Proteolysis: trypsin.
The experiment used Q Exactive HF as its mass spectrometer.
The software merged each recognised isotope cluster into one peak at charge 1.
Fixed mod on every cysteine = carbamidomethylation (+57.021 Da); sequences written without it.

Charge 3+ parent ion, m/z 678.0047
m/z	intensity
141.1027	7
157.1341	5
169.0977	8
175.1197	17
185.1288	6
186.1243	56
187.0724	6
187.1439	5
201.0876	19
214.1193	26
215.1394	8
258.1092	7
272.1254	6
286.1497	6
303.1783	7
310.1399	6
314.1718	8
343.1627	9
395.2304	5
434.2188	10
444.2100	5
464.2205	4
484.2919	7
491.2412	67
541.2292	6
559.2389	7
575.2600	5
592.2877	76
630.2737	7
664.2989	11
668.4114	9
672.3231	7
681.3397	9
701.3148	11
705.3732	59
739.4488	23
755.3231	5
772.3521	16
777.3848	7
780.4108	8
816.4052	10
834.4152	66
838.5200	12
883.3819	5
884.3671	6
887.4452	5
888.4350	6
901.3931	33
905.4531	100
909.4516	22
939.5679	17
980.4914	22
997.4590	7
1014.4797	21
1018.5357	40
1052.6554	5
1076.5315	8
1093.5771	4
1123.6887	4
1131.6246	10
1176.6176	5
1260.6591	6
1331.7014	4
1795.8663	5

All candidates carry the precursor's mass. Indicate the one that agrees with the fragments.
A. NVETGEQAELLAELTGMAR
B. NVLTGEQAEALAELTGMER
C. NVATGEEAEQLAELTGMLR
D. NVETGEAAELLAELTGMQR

(D)

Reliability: 99%
Labelled peaks: 157.1341: int LA-CO, 175.1197: y1, 185.1288: int LA, 186.1243: a2, 187.0724: int GE, 187.1439: int LT-CO, 201.0876: int EA, 214.1193: b2, 215.1394: int LT, 258.1092: int GEA, 272.1254: int EAA, 286.1497: y2-NH3, 303.1783: y2, 314.1718: int AEL, 343.1627: b3, 434.2188: y3, 444.2100: b4, 491.2412: y4, 575.2600: y5-NH3, 592.2877: y5, 630.2737: b6, 701.3148: b7, 705.3732: y6, 755.3231: b8-NH3, 772.3521: b8, 816.4052: y7-H2O, 834.4152: y7, 883.3819: b9-H2O, 884.3671: b9-NH3, 887.4452: y8-H2O, 888.4350: y8-NH3, 901.3931: b9, 905.4531: y8, 997.4590: b10-NH3, 1014.4797: b10, 1018.5357: y9, 1131.6246: y10, 1260.6591: y11, 1331.7014: y12